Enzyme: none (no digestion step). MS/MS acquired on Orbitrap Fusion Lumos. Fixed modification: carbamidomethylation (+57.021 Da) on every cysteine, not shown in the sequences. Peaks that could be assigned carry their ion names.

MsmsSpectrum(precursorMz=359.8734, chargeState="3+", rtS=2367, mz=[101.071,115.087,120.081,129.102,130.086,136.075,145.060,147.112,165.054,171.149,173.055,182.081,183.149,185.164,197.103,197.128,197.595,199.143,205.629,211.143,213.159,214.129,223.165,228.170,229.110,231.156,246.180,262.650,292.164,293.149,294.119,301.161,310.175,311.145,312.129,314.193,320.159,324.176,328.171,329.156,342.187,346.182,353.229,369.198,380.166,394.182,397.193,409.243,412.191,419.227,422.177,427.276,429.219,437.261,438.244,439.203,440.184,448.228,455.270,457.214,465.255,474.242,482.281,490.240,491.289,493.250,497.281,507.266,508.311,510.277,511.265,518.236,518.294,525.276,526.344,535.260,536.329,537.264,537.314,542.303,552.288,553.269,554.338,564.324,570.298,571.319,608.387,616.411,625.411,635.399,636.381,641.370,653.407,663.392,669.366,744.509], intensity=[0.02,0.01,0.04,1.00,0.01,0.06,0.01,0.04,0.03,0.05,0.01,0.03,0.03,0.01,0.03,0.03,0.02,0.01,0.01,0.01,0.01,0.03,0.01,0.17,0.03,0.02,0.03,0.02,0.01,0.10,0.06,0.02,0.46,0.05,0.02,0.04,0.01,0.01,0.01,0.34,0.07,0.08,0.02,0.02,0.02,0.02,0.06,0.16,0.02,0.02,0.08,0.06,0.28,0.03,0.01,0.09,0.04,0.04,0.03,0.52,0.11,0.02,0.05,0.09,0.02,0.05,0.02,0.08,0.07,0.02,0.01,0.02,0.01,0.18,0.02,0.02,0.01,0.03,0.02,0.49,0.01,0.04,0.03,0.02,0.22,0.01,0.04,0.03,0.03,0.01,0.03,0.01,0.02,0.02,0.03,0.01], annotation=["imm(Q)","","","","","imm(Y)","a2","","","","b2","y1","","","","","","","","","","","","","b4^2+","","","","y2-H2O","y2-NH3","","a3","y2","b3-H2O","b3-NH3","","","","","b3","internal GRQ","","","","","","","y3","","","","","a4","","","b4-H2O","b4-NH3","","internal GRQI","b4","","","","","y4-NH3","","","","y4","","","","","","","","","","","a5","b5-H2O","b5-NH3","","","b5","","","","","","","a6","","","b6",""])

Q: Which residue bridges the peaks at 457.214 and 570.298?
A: Here the gap is 113.084, a match for leucine or isoleucine (L/I) with its residue mass of 113.084.

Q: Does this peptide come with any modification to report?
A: Negative.

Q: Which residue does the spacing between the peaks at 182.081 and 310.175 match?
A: The gap amounts to 128.094; the matching residue is lysine (K) at residue mass 128.095.

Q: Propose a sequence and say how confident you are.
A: DGRQIVVKY, 99%

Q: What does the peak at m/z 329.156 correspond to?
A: The m/z 329.156 peak is b3, meaning the first 3 residues (DGR), charge 1+.

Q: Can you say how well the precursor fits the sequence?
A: The computed m/z is 359.8732; the error is therefore +0.5 ppm.

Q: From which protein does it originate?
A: DnaJ homolog subfamily A member 2 (DNAJA2, O60884, Homo sapiens), residues 290 to 298.

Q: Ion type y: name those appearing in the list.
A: y1, y2, y3 and y4.